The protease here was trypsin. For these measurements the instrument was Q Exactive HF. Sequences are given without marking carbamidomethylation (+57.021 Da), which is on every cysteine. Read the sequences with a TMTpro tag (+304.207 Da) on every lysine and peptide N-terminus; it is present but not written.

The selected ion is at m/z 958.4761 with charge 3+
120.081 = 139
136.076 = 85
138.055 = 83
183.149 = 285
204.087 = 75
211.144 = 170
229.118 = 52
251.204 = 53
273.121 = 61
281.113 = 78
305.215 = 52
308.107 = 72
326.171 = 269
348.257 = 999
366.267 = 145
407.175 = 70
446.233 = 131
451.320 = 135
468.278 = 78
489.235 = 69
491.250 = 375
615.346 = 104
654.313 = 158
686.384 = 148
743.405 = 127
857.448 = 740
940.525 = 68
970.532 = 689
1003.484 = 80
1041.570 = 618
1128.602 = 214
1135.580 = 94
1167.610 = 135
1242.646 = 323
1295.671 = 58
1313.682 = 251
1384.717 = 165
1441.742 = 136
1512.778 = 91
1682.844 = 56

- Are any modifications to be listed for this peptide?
  No, none.

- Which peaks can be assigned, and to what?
  281.113 = y2; 491.250 = y4; 654.313 = y5; 468.278 = b1; 615.346 = b2; 686.384 = b3; 743.405 = b4; 857.448 = b5; 970.532 = b6; 1041.570 = b7; 1128.602 = b8; 1242.646 = b10; 1313.682 = b11; 1384.717 = b12; 1441.742 = b13; 1512.778 = b14; 1167.610 = b9-H2O; 1295.671 = b11-H2O; 1682.844 = b16-H2O; 183.149 = int. PL-CO; 211.144 = int. PL; 229.118 = int. LD; 273.121 = int. ASGG; 308.107 = int. CF; 326.171 = int. PLD; 407.175 = int. CFV; 489.235 = int. YPLD; 120.081 = immonium F; 136.076 = immonium Y; 305.215 = tag ion

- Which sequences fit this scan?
  YFAGNLASGGAAGATSLCFVYPLDF - confident, 99%

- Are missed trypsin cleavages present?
  It has none.